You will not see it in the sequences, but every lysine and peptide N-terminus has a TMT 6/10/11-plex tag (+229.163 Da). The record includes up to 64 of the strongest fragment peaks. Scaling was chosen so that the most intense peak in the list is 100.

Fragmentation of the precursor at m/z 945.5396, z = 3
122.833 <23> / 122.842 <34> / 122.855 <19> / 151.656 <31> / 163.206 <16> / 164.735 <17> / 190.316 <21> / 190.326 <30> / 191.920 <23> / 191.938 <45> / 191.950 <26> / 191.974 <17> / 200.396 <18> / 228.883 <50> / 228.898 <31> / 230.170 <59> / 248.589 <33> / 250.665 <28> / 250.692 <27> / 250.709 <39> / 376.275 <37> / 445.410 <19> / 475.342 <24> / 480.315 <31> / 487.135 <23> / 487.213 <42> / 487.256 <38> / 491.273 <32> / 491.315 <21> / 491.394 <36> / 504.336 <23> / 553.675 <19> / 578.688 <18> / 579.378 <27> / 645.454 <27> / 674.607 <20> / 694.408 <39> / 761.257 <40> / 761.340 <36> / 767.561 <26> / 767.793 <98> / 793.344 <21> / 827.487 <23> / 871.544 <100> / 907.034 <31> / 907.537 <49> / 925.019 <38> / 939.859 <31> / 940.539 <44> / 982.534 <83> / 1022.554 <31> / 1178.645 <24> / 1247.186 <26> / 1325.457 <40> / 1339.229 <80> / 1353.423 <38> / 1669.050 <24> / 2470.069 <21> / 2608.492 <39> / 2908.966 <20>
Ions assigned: 230.170: whole tag; 376.275: y_1; 475.342: y_2; 480.315: b_2; 579.378: b_3; 645.454: y_4; 694.408: b_4; 871.544: y_6; 907.034: y_13^2; 907.537: y_13^2 M+1; 925.019: b_13^2; 939.859: parent-NH3^3; 982.534: b_14^2; 1022.554: b_7
Candidates, best first:
* IHVDNVDGLNNAKDPEAVVK 0.99
Mass error: +2.2 ppm
Share of listed intensity explained: 30%
From protein: Mannitol-1-phosphate 5-dehydrogenase (mtlD, A0A1Y0DWW7)
Taxon: Lacticaseibacillus rhamnosus
Observed mass: 2833.597 Da
Order taken from the database: I1-H2, N5-D7, G8-K13, P15-E16, A17-V18

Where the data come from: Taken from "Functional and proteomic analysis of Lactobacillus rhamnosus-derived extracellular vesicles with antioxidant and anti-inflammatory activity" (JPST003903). In terms of species, the sample is from Lacticaseibacillus rhamnosus. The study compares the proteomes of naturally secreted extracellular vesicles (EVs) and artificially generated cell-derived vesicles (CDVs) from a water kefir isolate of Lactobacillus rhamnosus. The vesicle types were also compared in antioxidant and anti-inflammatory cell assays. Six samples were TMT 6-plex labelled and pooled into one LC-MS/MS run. Sample details: strain: BS-Pro-8 (KCTC 15876BP); material: bacterial vesicles (extracellular vesicles and cell-derived vesicles, pooled); method: TMT 6-plex, nano-LC C18, Orbitrap Exploris 480; tmt channels: extracellular vesicles and cell-derived vesicles. The sample was digested using trypsin. MS/MS fragmentation: HCD.